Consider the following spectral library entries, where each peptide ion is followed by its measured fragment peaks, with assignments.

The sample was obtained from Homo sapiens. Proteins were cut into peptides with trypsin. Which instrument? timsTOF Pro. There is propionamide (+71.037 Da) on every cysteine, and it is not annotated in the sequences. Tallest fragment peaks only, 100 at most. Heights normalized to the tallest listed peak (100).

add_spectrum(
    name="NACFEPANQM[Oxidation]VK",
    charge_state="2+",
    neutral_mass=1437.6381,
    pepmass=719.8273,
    peak_list=[(255.110, 9), (288.137, 3), (294.128, 6, "internal CF-CO"), (305.096, 2), (322.123, 8, "internal CF"), (328.188, 2), (343.055, 2), (343.106, 2, "b3-NH3"), (358.194, 2), (360.136, 18, "b3"), (362.135, 2), (377.115, 3), (385.151, 3), (393.221, 5, "y3"), (397.212, 2), (402.178, 14), (423.169, 2), (427.164, 3), (441.196, 2), (447.152, 2), (451.167, 15, "internal CFE"), (464.211, 5), (479.203, 3), (507.219, 2), (508.207, 2), (514.195, 2), (521.277, 2, "y4"), (522.206, 2), (529.255, 2), (532.191, 8), (544.706, 2), (548.256, 2), (549.781, 2), (555.733, 2), (565.284, 2), (569.247, 2), (586.784, 3), (587.237, 2), (592.274, 6), (593.262, 2), (594.299, 4), (594.633, 7), (606.281, 2), (608.253, 2), (608.265, 2), (615.636, 3), (627.285, 6, "y10^2+"), (627.789, 7, "y10^2+ isotope"), (635.314, 8, "y5"), (636.243, 15, "b5"), (650.294, 2), (652.258, 2), (654.304, 3, "y11-NH3^2+"), (657.305, 6, "internal PANQM[Oxidation]V"), (660.781, 2), (662.803, 2, "y11^2+"), (668.300, 2), (670.860, 2), (671.343, 2), (686.981, 3), (688.341, 2), (692.184, 2), (699.322, 3), (699.342, 2), (702.295, 3), (706.356, 9, "y6"), (710.299, 2), (710.819, 4, "prec-H2O^2+"), (728.865, 2), (729.321, 7), (739.410, 21, "y7-CH4SO"), (741.402, 5), (763.324, 4), (785.391, 2), (785.879, 6), (786.376, 9, "y7-NH3"), (788.394, 2), (803.406, 100, "y7"), (842.421, 4), (850.449, 2), (851.437, 3), (861.403, 2), (868.453, 10, "y8-CH4SO"), (890.947, 9), (891.971, 2), (893.435, 2), (914.442, 7, "y8-H2O"), (928.457, 3), (932.452, 29, "y8"), (940.460, 2), (948.461, 4), (957.458, 2), (988.508, 2), (1015.525, 4, "y9-CH4SO"), (1016.526, 4, "y9-CH4SO isotope"), (1056.531, 3), (1062.493, 2, "y9-NH3"), (1079.516, 28, "y9"), (1133.537, 3), (1253.558, 10, "y10")]
)
Confidence: 0.99

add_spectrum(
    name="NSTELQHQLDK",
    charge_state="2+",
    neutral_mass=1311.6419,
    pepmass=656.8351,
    peak_list=[(310.173, 5), (317.102, 6), (355.164, 5), (375.227, 7, "y3"), (385.121, 6), (414.165, 11, "b4-H2O"), (430.143, 9), (431.131, 14), (432.170, 6, "b4"), (442.233, 5), (448.155, 5), (452.731, 7), (464.249, 5), (472.203, 9), (484.203, 11), (486.259, 10, "y4-NH3"), (498.204, 6), (499.189, 5), (501.256, 100), (503.253, 5), (503.284, 5, "y4"), (504.287, 6), (515.229, 6), (516.234, 14), (517.213, 8), (518.759, 5), (522.237, 14), (526.264, 6, "b9^2+"), (528.221, 5, "b5-NH3"), (537.280, 5), (543.220, 15), (543.282, 8), (547.285, 6, "y9-H2O^2+"), (556.292, 13, "y9^2+"), (560.231, 5), (561.283, 6), (573.277, 9), (580.258, 7), (585.303, 5), (586.792, 11), (587.279, 11), (588.348, 5), (595.798, 7), (599.807, 11, "y10^2+"), (600.304, 20), (600.339, 12), (604.801, 10), (622.317, 7), (625.792, 5), (639.323, 13), (639.815, 8), (640.300, 6), (640.340, 21, "y5"), (647.282, 6), (647.823, 18, "prec-H2O^2+"), (647.847, 11), (648.293, 7), (648.324, 45, "prec-NH3^2+"), (648.813, 18), (649.849, 6), (651.274, 22), (651.300, 7), (653.275, 15), (658.850, 7), (666.349, 7), (673.313, 6, "b6"), (674.338, 5), (686.342, 11), (698.352, 6), (706.348, 6), (712.353, 5), (716.400, 5), (717.400, 9), (750.349, 28), (751.349, 43), (752.374, 5), (768.402, 16, "y6"), (800.431, 6), (807.391, 7), (829.472, 9), (842.481, 9), (844.428, 5), (863.430, 11), (866.429, 12), (881.484, 24, "y7"), (904.446, 36), (938.429, 9, "b8"), (939.368, 9), (962.438, 5), (978.467, 6), (995.464, 8), (1001.496, 15), (1010.533, 19, "y8"), (1011.518, 8), (1044.490, 8), (1052.449, 14), (1086.555, 6), (1111.566, 14, "y9"), (1145.538, 7), (1167.554, 5)]
)
Confidence: 0.99

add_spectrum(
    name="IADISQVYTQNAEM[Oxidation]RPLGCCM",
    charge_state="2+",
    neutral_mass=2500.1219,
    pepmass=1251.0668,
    peak_list=[(300.154, 40, "b3"), (363.110, 28), (385.247, 19), (387.190, 50, "internal ADIS"), (399.233, 40), (444.209, 29, "internal DISQ"), (500.277, 36, "b5"), (558.183, 31), (566.263, 26), (570.299, 22), (600.351, 37), (609.254, 42), (614.269, 28), (614.320, 38), (661.315, 29), (676.229, 43), (700.394, 32), (710.391, 53), (711.915, 38), (717.192, 33), (727.391, 46, "b7"), (727.411, 30), (765.309, 35, "y6"), (766.311, 36), (777.386, 29), (795.361, 16), (847.383, 33), (890.455, 83, "b8"), (891.470, 60), (891.490, 31), (896.326, 52), (914.331, 23), (921.412, 23, "y7"), (939.407, 20), (950.472, 24), (962.479, 31), (973.517, 19, "b9-H2O"), (974.469, 24, "b9-NH3"), (977.902, 18), (991.500, 40, "b9"), (992.486, 21), (1001.440, 71, "y16^2+"), (1018.926, 58), (1020.442, 27), (1024.347, 19), (1027.448, 19), (1070.439, 23), (1080.962, 46), (1084.494, 25), (1086.499, 27), (1088.022, 35), (1089.547, 27), (1090.025, 24), (1092.522, 18), (1100.512, 25), (1112.161, 41), (1119.574, 66, "b10"), (1131.483, 38), (1138.017, 25), (1144.559, 26), (1147.502, 44), (1150.000, 36, "y19-H2O^2+"), (1159.016, 22, "y19^2+"), (1160.992, 28), (1162.556, 47), (1163.435, 22), (1176.522, 35, "b20^2+"), (1177.061, 27), (1191.559, 24), (1193.035, 27), (1197.486, 36, "y9"), (1198.509, 15), (1201.574, 34), (1210.018, 23), (1211.019, 27), (1214.583, 21), (1218.530, 15), (1219.485, 39), (1221.539, 39), (1221.638, 26), (1228.587, 29), (1231.051, 21), (1242.006, 23), (1242.062, 24, "prec-H2O^2+"), (1243.561, 84), (1244.084, 46), (1244.107, 33), (1247.508, 28), (1253.155, 48), (1253.592, 31), (1253.614, 100), (1254.051, 26), (1262.593, 28), (1269.517, 20), (1271.512, 22), (1305.677, 17), (1350.564, 23), (1382.564, 25, "y11"), (1389.505, 29), (1421.652, 29)]
)
Confidence: 0.98